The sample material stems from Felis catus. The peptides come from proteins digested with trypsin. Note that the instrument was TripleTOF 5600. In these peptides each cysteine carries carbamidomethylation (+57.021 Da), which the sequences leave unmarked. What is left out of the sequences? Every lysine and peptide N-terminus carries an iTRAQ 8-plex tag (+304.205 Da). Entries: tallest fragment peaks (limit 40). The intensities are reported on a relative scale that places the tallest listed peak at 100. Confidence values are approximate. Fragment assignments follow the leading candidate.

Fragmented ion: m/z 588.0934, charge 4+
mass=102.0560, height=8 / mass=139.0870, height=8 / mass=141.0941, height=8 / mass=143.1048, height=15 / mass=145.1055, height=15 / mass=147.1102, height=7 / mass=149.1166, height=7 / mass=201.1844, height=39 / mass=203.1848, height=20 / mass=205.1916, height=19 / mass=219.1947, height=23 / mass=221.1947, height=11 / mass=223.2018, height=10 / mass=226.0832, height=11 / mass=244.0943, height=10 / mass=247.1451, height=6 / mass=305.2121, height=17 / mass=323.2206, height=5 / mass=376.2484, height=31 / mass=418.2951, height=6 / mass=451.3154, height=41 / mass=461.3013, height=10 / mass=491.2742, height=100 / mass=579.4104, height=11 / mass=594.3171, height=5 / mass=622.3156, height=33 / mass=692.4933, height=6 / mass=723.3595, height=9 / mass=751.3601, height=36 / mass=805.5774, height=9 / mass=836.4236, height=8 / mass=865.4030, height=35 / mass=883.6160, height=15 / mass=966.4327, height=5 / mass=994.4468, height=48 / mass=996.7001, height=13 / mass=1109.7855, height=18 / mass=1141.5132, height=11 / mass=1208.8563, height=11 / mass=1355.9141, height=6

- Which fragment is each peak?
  {"y1+ +K": 451.3154, "y2+ +K": 883.6160, "y3+ +I": 996.7001, "y4+ +L": 1109.7855, "y5+ +V": 1208.8563, "y6+ +F": 1355.9141, "b1+ +A": 376.2484, "b2+ +D": 491.2742, "b3+ +M": 622.3156, "b4+ +E": 751.3601, "b5+ +N": 865.4030, "b6+ +E": 994.4468, "b7+ +F": 1141.5132, "a3+": 594.3171, "a4+": 723.3595, "internal EN-H2O": 226.0832, "internal EN": 244.0943, "internal FV": 247.1451, "Imm-E": 102.0560, "whole tag": 305.2121}

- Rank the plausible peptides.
  * ADMENEFVLIKK (very strong)